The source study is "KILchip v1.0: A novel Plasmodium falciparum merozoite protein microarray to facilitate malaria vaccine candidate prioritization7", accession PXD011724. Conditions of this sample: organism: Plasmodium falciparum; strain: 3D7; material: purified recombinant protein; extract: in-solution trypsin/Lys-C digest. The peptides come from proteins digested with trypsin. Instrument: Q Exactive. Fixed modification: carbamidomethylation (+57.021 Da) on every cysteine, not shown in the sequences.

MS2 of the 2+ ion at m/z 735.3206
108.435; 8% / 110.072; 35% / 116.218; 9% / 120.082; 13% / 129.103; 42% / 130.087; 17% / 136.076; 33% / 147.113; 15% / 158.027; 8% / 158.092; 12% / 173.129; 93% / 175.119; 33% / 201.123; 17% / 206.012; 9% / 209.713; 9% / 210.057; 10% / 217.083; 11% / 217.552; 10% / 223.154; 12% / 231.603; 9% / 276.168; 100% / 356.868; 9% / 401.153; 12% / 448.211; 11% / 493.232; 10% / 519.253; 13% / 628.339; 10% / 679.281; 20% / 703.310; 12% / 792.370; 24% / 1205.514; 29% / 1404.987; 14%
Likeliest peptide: TVTDNM[+15.9949]LCAGDTR
Match confidence: 99%
Chemical formula: C56H96N18O24S2
Cleavages seen: 7 of 12
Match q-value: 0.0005
Precursor neutral mass: 1468.627 Da
Fragment matches: 175.119 -> y1, 276.168 -> y2, 448.211 -> y4, 519.253 -> y5, 679.281 -> y6, 792.370 -> y7, 201.123 -> b2, 158.092 -> y1-NH3, 1205.514 -> y11-CH4SO, 173.129 -> a2, 217.083 -> int. TD